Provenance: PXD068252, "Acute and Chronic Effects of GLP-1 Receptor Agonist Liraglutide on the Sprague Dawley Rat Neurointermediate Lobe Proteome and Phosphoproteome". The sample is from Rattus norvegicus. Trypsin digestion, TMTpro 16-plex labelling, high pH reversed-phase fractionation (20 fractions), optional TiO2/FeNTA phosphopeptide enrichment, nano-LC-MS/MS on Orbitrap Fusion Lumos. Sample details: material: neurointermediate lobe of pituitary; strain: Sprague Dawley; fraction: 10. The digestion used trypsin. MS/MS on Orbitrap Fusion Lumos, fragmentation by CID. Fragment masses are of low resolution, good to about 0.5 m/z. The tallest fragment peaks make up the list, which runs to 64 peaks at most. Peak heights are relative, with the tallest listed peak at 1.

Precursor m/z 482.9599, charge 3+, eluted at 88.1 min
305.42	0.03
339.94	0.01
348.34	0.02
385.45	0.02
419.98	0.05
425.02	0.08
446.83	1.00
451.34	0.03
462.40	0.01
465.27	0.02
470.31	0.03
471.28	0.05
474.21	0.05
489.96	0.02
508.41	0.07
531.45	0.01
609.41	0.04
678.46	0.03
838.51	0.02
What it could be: {"[+304.2071]-LLFC[+57.0215]TGK[+304.2071]": "55%", "[+304.2071]-LIFC[+57.0215]TGK[+304.2071]": "30%"}
Mass alone cannot separate the I and L versions.
Matched peaks under the best match: 451.34 [y1], 508.41 [y2], 609.41 [y3], 305.42 [y3²⁺], 385.45 [y4²⁺], 531.45 [b2], 678.46 [b3], 838.51 [b4], 419.98 [b4²⁺], 470.31 [b5²⁺]